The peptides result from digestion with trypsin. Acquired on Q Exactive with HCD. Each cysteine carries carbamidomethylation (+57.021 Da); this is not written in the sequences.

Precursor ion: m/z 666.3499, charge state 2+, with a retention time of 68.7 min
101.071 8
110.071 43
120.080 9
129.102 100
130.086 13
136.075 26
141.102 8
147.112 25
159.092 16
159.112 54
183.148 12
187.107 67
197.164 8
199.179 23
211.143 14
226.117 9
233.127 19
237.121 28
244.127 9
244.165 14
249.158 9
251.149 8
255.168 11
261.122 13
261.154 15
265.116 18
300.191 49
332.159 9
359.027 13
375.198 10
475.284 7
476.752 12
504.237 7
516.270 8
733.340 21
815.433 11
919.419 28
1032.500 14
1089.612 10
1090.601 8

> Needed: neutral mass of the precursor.
The neutral mass is 1330.685 Da, from (m/z − 1.00728) × 2.

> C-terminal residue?
K = lysine.

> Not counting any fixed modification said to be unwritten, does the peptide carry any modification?
The answer is no.

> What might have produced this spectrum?
SVIIWTQENNK - firm, 99%

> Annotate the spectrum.
* 101.071 = Q immonium
* 129.102 = y1-18
* 130.086 = y1-17
* 147.112 = y1
* 159.092 = W immonium
* 159.112 = a2
* 187.107 = b2
* 244.127 = y2-17
* 261.154 = y2
* 300.191 = b3
* 375.198 = y3
* 504.237 = y4
* 733.340 = y6
* 919.419 = y7
* 1032.500 = y8

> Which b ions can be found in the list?
b2 and b3.

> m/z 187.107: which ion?
Peak m/z 187.107 -> b2: the first 2 residues (SV), charge 1+.